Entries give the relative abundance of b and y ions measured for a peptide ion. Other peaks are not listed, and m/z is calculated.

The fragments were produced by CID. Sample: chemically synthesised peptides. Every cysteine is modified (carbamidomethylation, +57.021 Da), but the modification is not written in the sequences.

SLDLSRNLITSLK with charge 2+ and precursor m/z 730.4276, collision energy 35
260.20; 8 <y2>
316.15; 7 <b3>
347.23; 12 <y3>
393.71; 1 <b7^2+>
429.23; 1 <b4>
448.28; 33 <y4>
450.25; 7 <b8^2+>
506.79; 7 <b9^2+>
516.27; 4 <b5>
516.31; 4 <y9^2+>
557.32; 6 <b10^2+>
561.36; 11 <y5>
572.86; 100 <y10^2+>
600.83; 3 <b11^2+>
630.37; 19 <y11^2+>
657.37; 2 <b12^2+>
672.37; 8 <b6>
674.44; 5 <y6>
786.41; 7 <b7>
788.49; 6 <y7>
899.49; 27 <b8>
944.59; 3 <y8>
1012.58; 70 <b9>
1031.62; 7 <y9>
1113.63; 23 <b10>
1144.70; 1 <y10>
1200.66; 27 <b11>
1259.73; 3 <y11>
1313.74; 42 <b12>

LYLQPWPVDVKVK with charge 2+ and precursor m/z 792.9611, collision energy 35
246.18; 1 <y2>
277.15; 11 <b2>
344.22; 1 <y6^2+>
374.28; 2 <y3>
390.24; 7 <b3>
473.34; 7 <y4>
485.79; 1 <y8^2+>
518.30; 9 <b4>
534.32; 10 <y9^2+>
588.37; 3 <y5>
598.35; 4 <y10^2+>
615.35; 1 <b5>
654.89; 11 <y11^2+>
670.37; 1 <b11^2+>
687.44; 1 <y6>
719.91; 1 <b12^2+>
736.42; 5 <y12^2+>
784.49; 27 <y7>
801.43; 2 <b6>
898.48; 1 <b7>
970.57; 5 <y8>
997.55; 2 <b8>
1067.62; 100 <y9>
1112.58; 5 <b9>
1195.68; 2 <y10>
1211.65; 2 <b10>
1308.77; 2 <y11>
1339.74; 1 <b11>
1438.81; 2 <b12>

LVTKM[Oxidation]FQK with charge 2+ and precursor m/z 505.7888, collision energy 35
147.11; 2 <y1>
213.16; 18 <b2>
221.65; 1 <b4^2+>
275.17; 2 <y2>
285.14; 1 <y4^2+>
295.17; 1 <b5^2+>
314.21; 5 <b3>
349.19; 1 <y5^2+>
368.71; 1 <b6^2+>
399.71; 100 <y6^2+>
422.24; 6 <y3>
432.74; 1 <b7^2+>
442.30; 3 <b4>
449.25; 30 <y7^2+>
569.28; 15 <y4>
589.34; 4 <b5>
697.37; 15 <y5>
736.41; 6 <b6>
798.42; 96 <y6>
864.46; 21 <b7>
897.49; 2 <y7>

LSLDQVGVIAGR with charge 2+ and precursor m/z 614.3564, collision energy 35
175.12; 1 <y1>
201.12; 2 <b2>
232.14; 9 <y2>
303.18; 20 <y3>
314.21; 1 <b3>
400.24; 2 <y8^2+>
416.26; 49 <y4>
429.23; 10 <b4>
457.76; 1 <y9^2+>
514.30; 16 <y10^2+>
515.33; 15 <y5>
557.29; 12 <b5>
557.81; 12 <y11^2+>
572.35; 100 <y6>
656.36; 22 <b6>
671.42; 29 <y7>
713.38; 3 <b7>
799.48; 18 <y8>
812.45; 19 <b8>
914.51; 23 <y9>
925.54; 10 <b9>
996.57; 8 <b10>
1027.59; 8 <y10>
1053.59; 1 <b11>
1114.62; 2 <y11>

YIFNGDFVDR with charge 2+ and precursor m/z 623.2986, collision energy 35
175.12; 1 <y1>
277.15; 29 <b2>
290.15; 6 <y2>
326.16; 1 <y5^2+>
389.21; 6 <y3>
411.69; 1 <y7^2+>
424.22; 5 <b3>
485.22; 18 <y8^2+>
536.28; 12 <y4>
538.27; 6 <b4>
541.77; 3 <y9^2+>
595.29; 3 <b5>
651.31; 7 <y5>
708.33; 22 <y6>
710.31; 3 <b6>
822.37; 26 <y7>
857.38; 1 <b7>
956.45; 2 <b8>
969.44; 100 <y8>
1071.48; 3 <b9>
1082.53; 1 <y9>

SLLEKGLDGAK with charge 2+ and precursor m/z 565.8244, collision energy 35
201.12; 23 <b2>
218.15; 2 <y2>
275.17; 46 <y3>
286.18; 2 <b5^2+>
314.21; 21 <b3>
344.70; 6 <y7^2+>
371.23; 4 <b7^2+>
390.20; 7 <y4>
409.22; 3 <y8^2+>
443.25; 14 <b4>
465.77; 100 <y9^2+>
503.28; 4 <y5>
522.31; 18 <y10^2+>
560.30; 52 <y6>
571.34; 1 <b5>
628.37; 2 <b6>
688.40; 54 <y7>
741.45; 8 <b7>
817.44; 55 <y8>
856.48; 69 <b8>
913.50; 2 <b9>
930.53; 32 <y9>
984.54; 17 <b10>

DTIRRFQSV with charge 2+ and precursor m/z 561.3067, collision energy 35
205.12; 2 <y2>
217.08; 1 <b2>
321.69; 2 <b5^2+>
330.17; 1 <b3>
333.18; 1 <y3>
395.22; 2 <b6^2+>
396.73; 1 <y6^2+>
453.27; 2 <y7^2+>
459.25; 4 <b7^2+>
480.25; 2 <y4>
486.27; 2 <b4>
502.77; 10 <b8^2+>
503.79; 100 <y8^2+>
636.35; 3 <y5>
642.37; 1 <b5>
789.44; 1 <b6>
792.45; 1 <y6>
917.50; 1 <b7>
1006.58; 1 <y8>

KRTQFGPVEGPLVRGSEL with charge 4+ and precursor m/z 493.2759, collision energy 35
221.13; 1 <b5^3+>
240.14; 1 <b6^3+>
261.14; 1 <y2>
272.49; 1 <b7^3+>
281.15; 1 <y5^2+>
285.20; 1 <b2>
330.69; 1 <y6^2+>
331.19; 1 <b5^2+>
348.18; 1 <y3>
348.53; 1 <b9^3+>
359.70; 1 <b6^2+>
367.53; 1 <b10^3+>
386.25; 1 <b3>
387.23; 1 <y7^2+>
399.88; 3 <b11^3+>
405.20; 2 <y4>
408.23; 1 <b7^2+>
435.76; 4 <y8^2+>
437.58; 1 <b12^3+>
457.76; 1 <b8^2+>
464.27; 3 <y9^2+>
470.60; 2 <b13^3+>
522.29; 10 <b9^2+>
522.64; 10 <b14^3+>
528.79; 1 <y10^2+>
541.64; 2 <b15^3+>
550.80; 7 <b10^2+>
561.30; 2 <y5>
570.65; 10 <b16^3+>
578.32; 1 <y11^2+>
599.32; 1 <b11^2+>
613.67; 100 <b17^3+>
626.85; 1 <y12^2+>
655.86; 3 <b12^2+>
660.37; 3 <y6>
661.38; 1 <b5>
705.40; 1 <b13^2+>
718.40; 1 <b6>
773.45; 1 <y7>
783.45; 1 <b14^2+>
815.45; 1 <b7>
855.48; 1 <b16^2+>
870.50; 1 <y8>
914.52; 1 <b8>
927.53; 1 <y9>
1056.57; 1 <y10>

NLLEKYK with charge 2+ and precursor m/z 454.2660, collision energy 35
147.11; 2 <y1>
228.13; 16 <b2>
284.16; 1 <y4^2+>
310.18; 6 <y2>
341.22; 16 <b3>
381.21; 1 <b6^2+>
397.24; 13 <y6^2+>
438.27; 9 <y3>
470.26; 4 <b4>
567.31; 32 <y4>
598.36; 1 <b5>
680.40; 100 <y5>
761.42; 5 <b6>
793.48; 3 <y6>

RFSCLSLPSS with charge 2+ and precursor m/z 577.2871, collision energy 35
193.08; 1 <y2>
290.13; 56 <y3>
304.18; 1 <b2>
376.18; 1 <b6^2+>
391.21; 1 <b3>
403.22; 6 <y4>
432.72; 1 <b7^2+>
481.25; 6 <b8^2+>
490.25; 3 <y5>
524.77; 9 <b9^2+>
551.24; 1 <b4>
603.33; 1 <y6>
664.32; 5 <b5>
751.36; 7 <b6>
763.37; 1 <y7>
850.40; 1 <y8>
864.44; 100 <b7>
961.49; 1 <b8>
1048.52; 1 <b9>

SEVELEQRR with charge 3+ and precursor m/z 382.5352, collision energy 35
175.12; 1 <y1>
217.08; 14 <b2>
230.14; 2 <y3^2+>
294.66; 1 <y4^2+>
316.15; 1 <b3>
331.22; 1 <y2>
351.21; 3 <y5^2+>
415.73; 13 <y6^2+>
445.19; 1 <b4>
459.28; 1 <y3>
465.26; 100 <y7^2+>
529.78; 3 <y8^2+>
558.28; 1 <b5>
588.32; 1 <y4>
687.32; 1 <b6>

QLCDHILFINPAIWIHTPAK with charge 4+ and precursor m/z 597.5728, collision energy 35
218.15; 1 <y2>
242.15; 4 <b2>
277.16; 3 <y5^2+>
284.83; 2 <y7^3+>
315.20; 5 <y3>
378.55; 15 <y10^3+>
384.18; 5 <b6^2+>
402.18; 1 <b3>
416.25; 20 <y4>
416.57; 20 <y11^3+>
426.74; 17 <y7^2+>
440.72; 4 <b7^2+>
454.26; 9 <y12^3+>
483.28; 17 <y8^2+>
503.29; 13 <y13^3+>
514.26; 6 <b8^2+>
517.21; 1 <b4>
518.80; 9 <y9^2+>
540.98; 15 <y14^3+>
553.31; 20 <y5>
567.33; 82 <y10^2+>
578.67; 5 <y15^3+>
624.35; 74 <y11^2+>
624.36; 74 <y16^3+>
627.82; 13 <b10^2+>
654.27; 7 <b5>
662.70; 10 <y17^3+>
666.39; 14 <y6>
680.89; 32 <y12^2+>
691.70; 3 <b17^3+>
711.86; 6 <b12^2+>
716.05; 31 <y18^3+>
724.05; 1 <b18^3+>
753.74; 3 <y19^3+>
754.42; 100 <y13^2+>
767.35; 3 <b6>
768.41; 3 <b13^2+>
810.97; 87 <y14^2+>
852.47; 35 <y7>
867.51; 6 <y15^2+>
880.43; 1 <b7>
917.99; 1 <b15^2+>
965.56; 11 <y8>
993.55; 1 <y17^2+>
1027.50; 1 <b8>
1036.59; 3 <y9>
1133.65; 2 <y10>
1140.59; 1 <b9>
1247.69; 1 <y11>
1254.63; 1 <b10>